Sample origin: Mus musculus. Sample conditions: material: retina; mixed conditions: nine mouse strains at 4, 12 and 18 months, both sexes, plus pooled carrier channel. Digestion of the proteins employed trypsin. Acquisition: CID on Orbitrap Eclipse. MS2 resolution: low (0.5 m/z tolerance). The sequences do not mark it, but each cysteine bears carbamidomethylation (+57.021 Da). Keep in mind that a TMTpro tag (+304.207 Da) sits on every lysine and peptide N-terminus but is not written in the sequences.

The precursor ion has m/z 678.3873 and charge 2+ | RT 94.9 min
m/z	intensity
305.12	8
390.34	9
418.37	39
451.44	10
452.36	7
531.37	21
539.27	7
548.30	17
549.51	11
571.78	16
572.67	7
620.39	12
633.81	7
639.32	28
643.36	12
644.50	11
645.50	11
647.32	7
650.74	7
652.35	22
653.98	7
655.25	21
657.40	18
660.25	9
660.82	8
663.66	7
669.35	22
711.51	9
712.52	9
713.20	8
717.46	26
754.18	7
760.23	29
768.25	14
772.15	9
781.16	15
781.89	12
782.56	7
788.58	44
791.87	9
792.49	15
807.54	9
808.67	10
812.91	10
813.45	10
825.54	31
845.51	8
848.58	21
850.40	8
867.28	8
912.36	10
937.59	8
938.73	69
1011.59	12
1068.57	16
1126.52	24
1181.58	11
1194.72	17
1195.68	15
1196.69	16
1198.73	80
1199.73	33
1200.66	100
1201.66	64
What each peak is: 938.73 [y8], 418.37 [b1], 825.54 [y7], 639.32 [y5], 717.46 [b4], 669.35 [p-H2O++], 848.58 [b5], 531.37 [b2], 1068.57 [b7], 1011.59 [b6], 1181.58 [b8], 390.34 [a1]
ID: LIGEMYGLR
Confidence: 0.99
Runners-up: none close
Modified residues: only the fixed ones
Chemical formula: C55[13C]7H103N13[15N]2O16S
Matched intensity: 26%
Cleavages seen: 7 of 8
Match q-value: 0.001
From protein: NADH dehydrogenase [ubiquinone] 1 alpha subcomplex subunit 13 (Ndufa13, Q9ERS2)
Location: 120-128
Protein's organism: Mus musculus
Neutral mass: 1354.760 Da
Order taken from the database: G3-E4